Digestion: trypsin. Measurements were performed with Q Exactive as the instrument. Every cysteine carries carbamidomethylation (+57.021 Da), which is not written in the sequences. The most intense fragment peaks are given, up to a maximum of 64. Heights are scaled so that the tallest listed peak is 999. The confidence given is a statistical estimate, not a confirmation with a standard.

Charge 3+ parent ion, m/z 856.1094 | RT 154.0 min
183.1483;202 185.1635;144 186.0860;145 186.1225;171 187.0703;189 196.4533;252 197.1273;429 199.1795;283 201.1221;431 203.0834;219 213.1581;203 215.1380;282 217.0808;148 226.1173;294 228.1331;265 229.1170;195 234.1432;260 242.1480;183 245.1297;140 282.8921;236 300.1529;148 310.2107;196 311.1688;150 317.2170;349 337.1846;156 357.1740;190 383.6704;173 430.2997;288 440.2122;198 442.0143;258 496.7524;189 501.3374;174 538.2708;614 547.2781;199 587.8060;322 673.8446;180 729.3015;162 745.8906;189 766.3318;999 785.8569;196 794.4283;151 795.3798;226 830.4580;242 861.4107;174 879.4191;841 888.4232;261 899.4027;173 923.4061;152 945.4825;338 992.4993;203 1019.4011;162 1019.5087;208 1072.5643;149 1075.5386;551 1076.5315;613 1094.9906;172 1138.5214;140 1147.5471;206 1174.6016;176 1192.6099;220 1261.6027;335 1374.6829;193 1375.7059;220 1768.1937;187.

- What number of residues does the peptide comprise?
  Peptide length = 24 residues.

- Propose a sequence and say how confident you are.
  HEAGEEILITVLNAMDEEAAIGIK
Posterior probability: 99%

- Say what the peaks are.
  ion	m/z
y3	317.2170
y4	430.2997
y5	501.3374
y8	830.4580
y9	945.4825
y10	1076.5315
y12	1261.6027
y13	1374.6829
b7	766.3318
b7^2	383.6704
b8	879.4191
b8^2	440.2122
b9	992.4993
b9^2	496.7524
b10^2	547.2781
b11	1192.6099
b14^2	745.8906
b8-18	861.4107
b10-18	1075.5386
b10-18^2	538.2708
b11-18	1174.6016
b11-18^2	587.8060
VL-28 internal	185.1635
NA internal	186.0860
GE internal	187.0703
IT-18 internal	197.1273
TV internal	201.1221
AM internal	203.0834
VL internal	213.1581
IT internal	215.1380
LN internal	228.1331
AIG internal	242.1480

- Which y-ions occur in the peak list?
  y3, y4, y5, y8, y9, y10, y12 and y13.

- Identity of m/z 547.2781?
  What appears at m/z 547.2781 is b10^2, namely the first 10 residues (HEAGEEILIT), charge 2+.

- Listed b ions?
  b7, b8, b9, b10, b11 and b14.

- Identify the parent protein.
  Eukaryotic translation initiation factor 5A (EIF5A, A0A671W771), residues 128 to 151.